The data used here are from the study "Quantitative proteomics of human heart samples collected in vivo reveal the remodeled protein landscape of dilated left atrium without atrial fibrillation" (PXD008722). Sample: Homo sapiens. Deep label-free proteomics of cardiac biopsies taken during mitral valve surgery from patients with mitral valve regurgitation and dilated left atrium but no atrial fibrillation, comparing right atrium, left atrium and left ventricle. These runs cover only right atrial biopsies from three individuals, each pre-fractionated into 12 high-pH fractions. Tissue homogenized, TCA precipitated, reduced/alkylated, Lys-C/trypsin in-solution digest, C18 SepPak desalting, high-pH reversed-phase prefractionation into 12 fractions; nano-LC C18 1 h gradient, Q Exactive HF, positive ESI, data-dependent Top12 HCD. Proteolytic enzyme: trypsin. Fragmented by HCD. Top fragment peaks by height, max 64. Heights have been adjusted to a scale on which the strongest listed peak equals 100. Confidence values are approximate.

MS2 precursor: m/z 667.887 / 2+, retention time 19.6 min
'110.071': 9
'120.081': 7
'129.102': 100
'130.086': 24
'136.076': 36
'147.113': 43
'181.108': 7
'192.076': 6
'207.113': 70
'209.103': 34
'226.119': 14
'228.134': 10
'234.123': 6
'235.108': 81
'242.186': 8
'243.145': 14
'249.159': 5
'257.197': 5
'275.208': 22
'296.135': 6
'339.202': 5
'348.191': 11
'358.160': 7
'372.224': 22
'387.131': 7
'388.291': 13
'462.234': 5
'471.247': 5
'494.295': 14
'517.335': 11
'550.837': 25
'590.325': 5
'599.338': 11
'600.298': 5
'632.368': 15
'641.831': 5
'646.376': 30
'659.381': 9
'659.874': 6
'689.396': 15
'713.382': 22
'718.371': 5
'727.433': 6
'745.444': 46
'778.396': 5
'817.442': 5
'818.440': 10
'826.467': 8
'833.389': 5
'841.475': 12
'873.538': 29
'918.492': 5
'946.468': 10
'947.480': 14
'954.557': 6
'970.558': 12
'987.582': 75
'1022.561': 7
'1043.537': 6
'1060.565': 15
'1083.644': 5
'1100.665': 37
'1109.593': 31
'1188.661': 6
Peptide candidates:
* AYINKVEELKK, probability 0.99
Matched intensity: 74%
Bonds covered: 10 of 10
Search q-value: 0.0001
From protein: Acyl-CoA-binding protein (DBI, P07108)
Protein positions: 73-83
Order not shown by the fragments: none
Fragment matches:
m/z 147.113: y1
m/z 275.208: y2
m/z 388.291: y3
m/z 517.335: y4
m/z 646.376: y5
m/z 745.444: y6
m/z 873.538: y7
m/z 987.582: y8
m/z 494.295: y8^2
m/z 1100.665: y9
m/z 550.837: y9^2
m/z 632.368: y10^2
m/z 235.108: b2
m/z 348.191: b3
m/z 462.234: b4
m/z 590.325: b5
m/z 689.396: b6
m/z 818.440: b7
m/z 947.480: b8
m/z 1060.565: b9
m/z 1188.661: b10
m/z 129.102: y1-H2O
m/z 130.086: y1-NH3
m/z 257.197: y2-H2O
m/z 727.433: y6-H2O
m/z 970.558: y8-NH3
m/z 1083.644: y9-NH3
m/z 1043.537: b9-NH3
m/z 207.113: a2
m/z 228.134: int. IN
m/z 242.186: int. LK
m/z 243.145: int. NK
m/z 358.160: int. VEE
m/z 471.247: int. VEEL
m/z 136.076: imm Y